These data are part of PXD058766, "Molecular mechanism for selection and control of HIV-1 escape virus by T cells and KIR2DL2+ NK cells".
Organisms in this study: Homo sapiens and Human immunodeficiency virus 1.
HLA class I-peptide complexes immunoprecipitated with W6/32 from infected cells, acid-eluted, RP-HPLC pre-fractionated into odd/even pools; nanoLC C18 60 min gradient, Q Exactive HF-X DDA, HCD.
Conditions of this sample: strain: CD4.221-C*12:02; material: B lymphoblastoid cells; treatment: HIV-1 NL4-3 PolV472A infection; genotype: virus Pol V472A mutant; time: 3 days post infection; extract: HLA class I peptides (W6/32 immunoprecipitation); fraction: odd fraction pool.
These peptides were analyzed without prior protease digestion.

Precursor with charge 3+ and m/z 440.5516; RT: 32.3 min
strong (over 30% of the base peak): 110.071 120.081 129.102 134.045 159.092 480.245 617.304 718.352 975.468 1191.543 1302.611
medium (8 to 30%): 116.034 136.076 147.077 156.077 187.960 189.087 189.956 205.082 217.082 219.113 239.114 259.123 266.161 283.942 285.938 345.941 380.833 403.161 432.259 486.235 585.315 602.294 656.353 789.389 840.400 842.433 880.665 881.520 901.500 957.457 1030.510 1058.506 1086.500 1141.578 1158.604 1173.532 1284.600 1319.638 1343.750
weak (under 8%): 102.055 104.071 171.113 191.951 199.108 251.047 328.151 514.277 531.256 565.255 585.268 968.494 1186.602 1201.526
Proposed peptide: KSEWATHKFAD (confidence 99%)
PTMs: none; Formula: C60H86N16O18; Protein match: Interleukin-6 receptor subunit beta (IL6ST, P40189); Protein positions: 161-171
Matched peaks: 102.055 immonium E | 110.071 immonium H | 116.034 y(1)-H2O | 120.081 immonium F | 134.045 y(1) | 159.092 immonium W | 189.087 SE-CO internal | 199.108 b(2)-NH3 | 205.082 y(2) | 217.082 SE internal | 219.113 FA internal | 239.114 TH internal | 266.161 HK internal | 328.151 b(3)-NH3 | 403.161 SEW internal | 480.245 y(4) | 514.277 THKF internal | 531.256 b(4) | 585.268 b(5)-NH3 | 602.294 b(5) | 617.304 y(5) | 718.352 y(6) | 789.389 y(7) | 840.400 b(7) | 957.457 y(8)-H2O | 968.494 b(8) | 975.468 y(8) | 1086.500 y(9)-H2O | 1158.604 a(10) | 1173.532 y(10)-H2O | 1186.602 b(10) | 1191.543 y(10) | 1319.638 parent